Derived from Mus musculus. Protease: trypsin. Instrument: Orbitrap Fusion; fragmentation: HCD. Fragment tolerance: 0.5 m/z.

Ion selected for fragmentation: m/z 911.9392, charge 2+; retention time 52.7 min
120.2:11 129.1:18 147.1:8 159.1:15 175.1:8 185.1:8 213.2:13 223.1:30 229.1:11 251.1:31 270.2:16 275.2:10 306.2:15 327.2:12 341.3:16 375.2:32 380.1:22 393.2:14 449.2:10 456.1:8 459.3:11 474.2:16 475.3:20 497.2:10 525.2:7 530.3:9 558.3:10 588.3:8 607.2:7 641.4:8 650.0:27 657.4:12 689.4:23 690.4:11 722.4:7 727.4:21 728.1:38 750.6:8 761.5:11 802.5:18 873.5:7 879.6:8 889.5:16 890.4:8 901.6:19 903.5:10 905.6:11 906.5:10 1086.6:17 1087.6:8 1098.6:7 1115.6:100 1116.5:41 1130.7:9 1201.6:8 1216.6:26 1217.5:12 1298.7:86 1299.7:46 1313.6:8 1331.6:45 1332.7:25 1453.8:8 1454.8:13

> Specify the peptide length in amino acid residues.
It has 17 residues.

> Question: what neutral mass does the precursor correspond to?
Applying (m/z − 1.00728) × 2 yields 1821.864 Da.

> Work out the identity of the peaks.
120.2 imm F
129.1 y1-H2O+
147.1 y1+
159.1 b2+
275.2 y2+
306.2 b3+
375.2 b4-H2O+
393.2 b4+
459.3 y4+
474.2 b5-H2O+
475.3 b5-NH3+
530.3 y5+
558.3 y10++
607.2 b6+
641.4 y6-NH3+
750.6 y14-H2O++
761.5 y7+
889.5 y8+
890.4 y8+ 13C
1098.6 y10-NH3+
1115.6 y10+
1116.5 y10+ 13C
1216.6 y11+
1217.5 y11+ 13C
1313.6 y12-H2O+
1331.6 y12+
1332.7 y12+ 13C

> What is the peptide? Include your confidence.
SAFSVDTPEQCQAALQK (99%)